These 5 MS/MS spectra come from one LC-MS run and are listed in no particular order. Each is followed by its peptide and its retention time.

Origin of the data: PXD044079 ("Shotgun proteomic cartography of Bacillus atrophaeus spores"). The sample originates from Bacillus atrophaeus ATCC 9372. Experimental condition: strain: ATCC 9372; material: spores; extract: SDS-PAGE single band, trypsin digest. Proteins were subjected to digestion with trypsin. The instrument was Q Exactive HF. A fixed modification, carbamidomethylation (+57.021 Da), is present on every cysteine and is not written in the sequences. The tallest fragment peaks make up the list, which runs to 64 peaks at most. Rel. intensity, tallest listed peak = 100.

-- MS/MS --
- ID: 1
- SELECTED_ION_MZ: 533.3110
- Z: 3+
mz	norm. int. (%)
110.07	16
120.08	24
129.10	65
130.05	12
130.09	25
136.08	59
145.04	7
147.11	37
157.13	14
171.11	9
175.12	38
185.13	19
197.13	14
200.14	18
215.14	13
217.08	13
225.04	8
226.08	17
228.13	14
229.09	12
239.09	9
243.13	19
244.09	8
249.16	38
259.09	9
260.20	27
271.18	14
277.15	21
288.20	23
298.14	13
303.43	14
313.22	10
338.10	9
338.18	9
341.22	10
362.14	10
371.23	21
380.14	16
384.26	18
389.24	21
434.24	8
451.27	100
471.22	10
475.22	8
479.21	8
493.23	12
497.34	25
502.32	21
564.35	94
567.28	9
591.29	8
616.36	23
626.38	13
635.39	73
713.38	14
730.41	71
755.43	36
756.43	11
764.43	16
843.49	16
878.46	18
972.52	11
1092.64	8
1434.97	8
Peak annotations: 129.10: y1-H2O, 130.09: y1-NH3, 147.11: y1, 200.14: b2, 260.20: y2, 313.22: b3, 371.23: y3-H2O, 384.26: b4, 389.24: y3, 471.22: ELNN internal, 497.34: b5, 502.32: y4, 616.36: y5, 626.38: b6, 713.38: y6-NH3, 730.41: y6, 755.43: b7, 843.49: y7, 972.52: y8
Best match: AKIALEELNNIELK
Posterior probability: 99%
Lower-ranked matches: none found
Probably mixed in: IYDTVENEAIYIR (3+, m/z 533.61): 175.12: y1, 277.15: b2, 288.20: y2, 451.27: y3, 493.23: b4, 564.35: y4, 635.39: y5, 764.43: y6
RT: 90.5 min

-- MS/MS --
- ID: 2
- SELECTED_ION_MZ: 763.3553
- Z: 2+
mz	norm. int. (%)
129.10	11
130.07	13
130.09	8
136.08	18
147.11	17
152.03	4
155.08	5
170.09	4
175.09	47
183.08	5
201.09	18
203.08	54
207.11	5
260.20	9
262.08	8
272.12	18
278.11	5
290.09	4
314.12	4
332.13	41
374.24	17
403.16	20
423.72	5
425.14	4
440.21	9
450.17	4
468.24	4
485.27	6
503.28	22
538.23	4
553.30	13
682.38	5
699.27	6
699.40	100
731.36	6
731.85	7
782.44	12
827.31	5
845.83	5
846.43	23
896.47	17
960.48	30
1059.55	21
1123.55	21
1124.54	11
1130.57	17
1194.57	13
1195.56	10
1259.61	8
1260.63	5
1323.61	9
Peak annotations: 129.10: y1-H2O, 130.09: y1-NH3, 136.08: imm Y, 147.11: y1, 175.09: a2, 183.08: AE-H2O internal, 201.09: AE internal, 203.08: b2, 260.20: y2, 262.08: NM[Oxidation] internal, 272.12: AEA internal, 278.11: YN internal, 314.12: b3-H2O, 332.13: b3, 374.24: y3, 403.16: b4, 423.72: y7++, 425.14: YNM[Oxidation] internal, 440.21: PVEN internal, 485.27: y4-H2O, 503.28: y4, 553.30: PVENI internal, 682.38: y6-NH3, 699.40: y6, 731.36: p-CH4SO++, 782.44: y7-CH4SO, 827.31: b7, 846.43: y7, 896.47: y8-CH4SO, 960.48: y8, 1059.55: y9-CH4SO, 1130.57: y10-CH4SO, 1194.57: y10, 1323.61: y11
Best match: MAEAYNM[Oxidation]PVENIK
Posterior probability: 99%
Lower-ranked matches: none found
RT: 58.5 min

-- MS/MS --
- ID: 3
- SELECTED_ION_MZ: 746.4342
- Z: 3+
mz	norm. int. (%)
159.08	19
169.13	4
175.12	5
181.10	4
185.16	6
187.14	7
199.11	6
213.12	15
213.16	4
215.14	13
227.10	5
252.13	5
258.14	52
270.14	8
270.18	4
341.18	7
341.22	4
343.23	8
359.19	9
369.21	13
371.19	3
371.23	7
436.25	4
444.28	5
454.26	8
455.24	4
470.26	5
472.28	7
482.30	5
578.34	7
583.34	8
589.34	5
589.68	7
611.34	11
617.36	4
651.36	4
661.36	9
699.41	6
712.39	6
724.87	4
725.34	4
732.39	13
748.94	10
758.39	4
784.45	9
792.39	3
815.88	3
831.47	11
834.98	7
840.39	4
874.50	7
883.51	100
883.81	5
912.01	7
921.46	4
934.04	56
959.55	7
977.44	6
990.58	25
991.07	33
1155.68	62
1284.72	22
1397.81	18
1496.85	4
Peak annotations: 159.08: b2, 175.12: y1, 181.10: TP-H2O internal, 185.16: VI-CO internal, 187.14: IT-CO internal, 199.11: TP internal, 213.16: VI internal, 215.14: IT internal, 227.10: EP internal, 252.13: PTA-H2O internal, 258.14: b3, 270.14: PTA internal, 270.18: GVI internal, 343.23: a4, 359.19: GTTV internal, 369.21: PTAV internal, 371.23: b4, 444.28: a5, 454.26: b5-H2O, 472.28: b5, 482.30: PTAVL internal, 578.34: y11++, 611.34: PTAVLE internal, 661.36: y6, 699.41: y13++, 732.39: y7, 748.94: y14++, 784.45: y15++, 831.47: y8, 834.98: y16++, 874.50: y17-H2O++, 883.51: y17++, 934.04: y18++, 959.55: y9, 990.58: y19++, 991.07: y19++ isotope, 1155.68: y11, 1284.72: y12, 1397.81: y13, 1496.85: y14
Best match: TGVITPTAVLEPVKVAGTTVQR
Posterior probability: 99%
Lower-ranked matches: none found
RT: 97.4 min

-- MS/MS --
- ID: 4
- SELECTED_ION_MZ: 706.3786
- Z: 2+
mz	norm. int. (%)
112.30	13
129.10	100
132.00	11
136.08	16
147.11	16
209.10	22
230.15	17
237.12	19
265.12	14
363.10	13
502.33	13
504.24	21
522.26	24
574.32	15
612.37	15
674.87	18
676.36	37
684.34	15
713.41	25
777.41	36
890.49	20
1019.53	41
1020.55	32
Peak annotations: 129.10: y1-H2O, 136.08: imm Y, 147.11: y1, 230.15: y2-H2O, 237.12: a2, 265.12: b2, 504.24: b4-H2O, 522.26: b4, 574.32: y10++, 612.37: y6-CH4SO, 676.36: y6, 713.41: y7-CH4SO, 777.41: y7, 890.49: y8, 1019.53: y9
Best match: YTKEITPALM[Oxidation]TK
Posterior probability: 99%
Lower-ranked matches: none found
RT: 42.3 min

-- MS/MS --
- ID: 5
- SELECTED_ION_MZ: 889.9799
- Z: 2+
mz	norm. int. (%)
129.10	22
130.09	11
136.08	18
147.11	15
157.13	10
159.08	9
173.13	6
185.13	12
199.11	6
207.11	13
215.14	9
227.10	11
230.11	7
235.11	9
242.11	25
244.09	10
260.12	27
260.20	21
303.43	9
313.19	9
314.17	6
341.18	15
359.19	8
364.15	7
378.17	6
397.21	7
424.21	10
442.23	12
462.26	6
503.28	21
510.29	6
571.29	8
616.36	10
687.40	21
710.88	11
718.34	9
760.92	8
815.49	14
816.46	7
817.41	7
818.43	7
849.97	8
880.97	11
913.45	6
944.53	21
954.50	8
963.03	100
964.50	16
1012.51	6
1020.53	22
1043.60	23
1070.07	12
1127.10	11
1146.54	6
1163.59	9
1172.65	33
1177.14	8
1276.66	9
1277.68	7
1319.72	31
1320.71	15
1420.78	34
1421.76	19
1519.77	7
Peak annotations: 129.10: y1-H2O, 130.09: y1-NH3, 147.11: y1, 157.13: AI-CO internal, 159.08: b2, 185.13: AI internal, 242.11: b3-H2O, 244.09: NE internal, 260.12: b3, 260.20: y2, 341.18: b4-H2O, 359.19: b4, 378.17: TFE internal, 442.23: b5-H2O, 503.28: y4, 616.36: y5, 687.40: y6, 710.88: y12++, 718.34: b7-H2O, 815.49: y7, 817.41: b8-H2O, 880.97: p-H2O++, 944.53: y8, 1043.60: y9, 1146.54: b11-NH3, 1163.59: b11, 1172.65: y10, 1276.66: b12, 1319.72: y11, 1420.78: y12, 1519.77: b14
Best match: TGTVTFEVEKAINEIK
Posterior probability: 99%
Lower-ranked matches: none found
RT: 101.4 min